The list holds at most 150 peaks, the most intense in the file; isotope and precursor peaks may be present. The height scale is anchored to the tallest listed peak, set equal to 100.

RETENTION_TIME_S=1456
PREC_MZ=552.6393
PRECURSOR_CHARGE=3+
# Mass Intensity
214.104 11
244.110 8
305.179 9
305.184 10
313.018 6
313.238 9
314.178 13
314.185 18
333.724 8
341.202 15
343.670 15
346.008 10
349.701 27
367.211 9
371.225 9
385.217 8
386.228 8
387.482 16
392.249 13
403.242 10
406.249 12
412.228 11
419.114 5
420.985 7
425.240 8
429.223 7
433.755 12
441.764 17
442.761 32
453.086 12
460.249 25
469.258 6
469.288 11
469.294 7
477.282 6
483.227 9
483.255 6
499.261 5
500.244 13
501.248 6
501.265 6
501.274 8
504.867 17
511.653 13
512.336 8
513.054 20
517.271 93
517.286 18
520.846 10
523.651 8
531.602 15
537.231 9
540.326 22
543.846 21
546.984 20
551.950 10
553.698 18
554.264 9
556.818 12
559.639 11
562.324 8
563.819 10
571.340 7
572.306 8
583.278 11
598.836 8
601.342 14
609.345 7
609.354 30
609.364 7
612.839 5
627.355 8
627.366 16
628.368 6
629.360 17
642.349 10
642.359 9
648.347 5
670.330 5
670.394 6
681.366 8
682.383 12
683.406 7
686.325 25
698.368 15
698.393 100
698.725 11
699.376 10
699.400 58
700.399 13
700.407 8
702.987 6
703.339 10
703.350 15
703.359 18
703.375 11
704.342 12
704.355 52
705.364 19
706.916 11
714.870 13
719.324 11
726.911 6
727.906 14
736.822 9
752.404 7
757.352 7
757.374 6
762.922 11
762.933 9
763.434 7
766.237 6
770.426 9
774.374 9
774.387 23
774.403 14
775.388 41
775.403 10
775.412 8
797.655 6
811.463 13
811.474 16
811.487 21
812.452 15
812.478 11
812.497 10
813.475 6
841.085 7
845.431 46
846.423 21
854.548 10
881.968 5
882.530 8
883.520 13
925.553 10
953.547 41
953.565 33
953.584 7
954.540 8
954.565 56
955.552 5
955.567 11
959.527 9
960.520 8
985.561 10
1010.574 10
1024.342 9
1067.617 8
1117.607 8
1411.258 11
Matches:
  RALQASALAAWGGKAAN (confidence 99%)
Modifications: none | Precursor mass error: +3.5 ppm | Bond coverage: 11 of 16 | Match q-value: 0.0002 | Source protein: Fructose-bisphosphate aldolase B (Aldob, Q91Y97) | Location: 304-320 | Organism: Mus musculus | Neutral mass: 1654.896 Da
Annotated peaks:
b6-H2O^2+ 305.18
a3 313.24
b6^2+ 314.19
y7-NH3^2+ 343.67
b7^2+ 349.70
y4-H2O 385.22
b8^2+ 406.25
int WGGK 429.22
b9^2+ 441.76
y5 460.25
b4 469.29
b10^2+ 477.28
y6-NH3 500.24
y6-NH3 iso1 501.25
y6 517.27
b5 540.33
b12^2+ 598.84
b6-H2O 609.35
b6 627.36
a7 670.39
b7-NH3 681.37
b14-H2O^2+ 682.38
y7-NH3 686.33
b7 698.39
b7 iso1 699.40
b7 iso2 700.40
b7 iso2 700.41
y7 703.35
y15^2+ 714.87
b15^2+ 726.91
y8-NH3 757.35
y8 774.39
b8 811.47
b8 iso1 812.48
b8 iso2 813.48
y9 845.43
b9 882.53
a10 925.55
b10 953.55

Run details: The sample was sourced from Mus musculus. Conditions of this sample: material: liver; extract: endogenous peptide extract. Measurement was carried out with no protease digestion. Analysis was carried out on timsTOF HT.